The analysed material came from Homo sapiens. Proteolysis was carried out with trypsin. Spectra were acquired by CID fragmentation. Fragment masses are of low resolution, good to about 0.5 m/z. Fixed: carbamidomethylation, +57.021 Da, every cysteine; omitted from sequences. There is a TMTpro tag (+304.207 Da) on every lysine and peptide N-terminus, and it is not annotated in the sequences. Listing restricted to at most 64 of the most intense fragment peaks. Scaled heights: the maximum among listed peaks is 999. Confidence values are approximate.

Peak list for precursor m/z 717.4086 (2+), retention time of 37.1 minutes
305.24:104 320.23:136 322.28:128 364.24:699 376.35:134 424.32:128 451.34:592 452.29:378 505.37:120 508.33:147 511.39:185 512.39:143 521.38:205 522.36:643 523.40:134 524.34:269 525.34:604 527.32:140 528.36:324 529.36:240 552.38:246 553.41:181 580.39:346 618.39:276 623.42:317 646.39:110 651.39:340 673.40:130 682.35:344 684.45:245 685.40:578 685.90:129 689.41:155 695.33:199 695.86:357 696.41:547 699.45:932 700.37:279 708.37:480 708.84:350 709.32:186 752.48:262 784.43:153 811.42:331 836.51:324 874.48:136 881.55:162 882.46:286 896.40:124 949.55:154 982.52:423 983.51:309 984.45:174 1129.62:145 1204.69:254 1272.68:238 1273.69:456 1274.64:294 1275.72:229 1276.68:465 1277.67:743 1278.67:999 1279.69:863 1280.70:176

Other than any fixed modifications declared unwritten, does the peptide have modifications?
Negative.

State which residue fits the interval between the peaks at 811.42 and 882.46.
The gap equals 71.04 and corresponds to alanine (A), which has a residue mass of 71.04.

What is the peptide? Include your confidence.
FTEEATK
Estimated probability: 0.99

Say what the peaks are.
a1 (424.32); y1 (451.34); a2 (525.34); y2 (552.38); y3 (623.42); b3 (682.35); parent-H2O++ (708.37); y4 (752.48); b4 (811.42); y5 (881.55); b5 (882.46); y6 (982.52)

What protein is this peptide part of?
Apolipoprotein L3 (APOL3, O95236), residues 79 to 85.

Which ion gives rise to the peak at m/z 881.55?
The peak at m/z 881.55 is the ion y5, which here means the last 5 residues (EEATK), charge 1+.